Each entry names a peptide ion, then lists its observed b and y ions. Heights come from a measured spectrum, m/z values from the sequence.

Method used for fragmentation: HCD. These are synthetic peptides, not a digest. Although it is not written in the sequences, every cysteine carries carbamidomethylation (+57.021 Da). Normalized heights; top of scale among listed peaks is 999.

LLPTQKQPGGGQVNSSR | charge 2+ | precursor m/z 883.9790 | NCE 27
175.119 10 y1
227.175 20 b2
463.226 20 y4
553.334 20 b5
607.815 10 y12^2
671.845 30 y13^2
681.429 30 b6
770.895 999 y15^2
804.396 10 y8
809.488 190 b7
827.437 50 y16^2
861.417 20 y9
958.470 460 y10
1086.529 160 y11
1214.624 70 y12
1342.682 10 y13
1443.730 10 y14
1540.783 30 y15

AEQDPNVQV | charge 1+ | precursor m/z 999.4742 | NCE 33
201.087 310 b2
246.145 270 y2
329.146 280 b3
345.213 210 y3
444.173 699 b4
459.256 70 y4
541.225 120 b5
556.309 999 y5
655.268 390 b6
754.337 769 b7
882.395 170 b8

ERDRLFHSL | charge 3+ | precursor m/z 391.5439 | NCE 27
110.071 230 imm H
132.102 190 y1
219.134 260 y2
279.143 80 b4^2
286.151 20 b2
335.685 40 b5^2
356.193 20 y3
401.178 60 b3
409.219 290 b6^2
477.749 999 b7^2
503.261 30 y4
521.265 310 b8^2
817.432 50 b6

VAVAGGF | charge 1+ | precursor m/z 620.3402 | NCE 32
166.086 210 y1
171.113 699 b2
223.108 430 y2
270.181 999 b3
280.129 290 y3
341.218 190 b4
351.166 460 y4
450.235 160 y5
455.261 70 b6